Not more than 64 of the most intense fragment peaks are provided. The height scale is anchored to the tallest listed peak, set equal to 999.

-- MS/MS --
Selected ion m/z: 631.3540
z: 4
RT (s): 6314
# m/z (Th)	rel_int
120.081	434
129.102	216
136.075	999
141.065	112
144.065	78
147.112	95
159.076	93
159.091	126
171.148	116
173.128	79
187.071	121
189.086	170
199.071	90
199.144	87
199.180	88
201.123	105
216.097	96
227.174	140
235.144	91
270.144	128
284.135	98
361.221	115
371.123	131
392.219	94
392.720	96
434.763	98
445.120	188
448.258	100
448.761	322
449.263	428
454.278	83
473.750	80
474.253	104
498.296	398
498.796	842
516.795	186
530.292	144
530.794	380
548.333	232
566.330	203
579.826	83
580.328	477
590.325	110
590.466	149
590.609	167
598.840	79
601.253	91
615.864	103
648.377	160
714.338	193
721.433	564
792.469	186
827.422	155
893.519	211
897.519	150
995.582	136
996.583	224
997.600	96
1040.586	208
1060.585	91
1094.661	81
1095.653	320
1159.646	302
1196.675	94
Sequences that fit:
1. ADSQAQLLLSTVVGVFTAPGLH[Carbamidomethyl]LK	70%
2. something else	30%
Neutral mass: 2521.387 Da
Fragment annotation:
721.433  y6
120.081  imm F
129.102  y1-18
893.519  y8
1040.586  y9
714.338  b7
792.469  y7
648.377  y12^2
827.422  b8
270.144  TAP internal
187.071  b2
361.221  y6^2
590.325  y11-17^2
147.112  y1
1196.675  y11
159.076  a2
601.253  b6
454.278  y3
598.840  y11^2

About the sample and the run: Material from Homo sapiens was analysed. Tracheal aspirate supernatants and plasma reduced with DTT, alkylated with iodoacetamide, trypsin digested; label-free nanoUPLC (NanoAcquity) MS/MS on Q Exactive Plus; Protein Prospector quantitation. Conditions of this sample: material: blood plasma; clinical group: intubated premature infant with lung injury. The sample was digested using trypsin. Ions fragmented via HCD.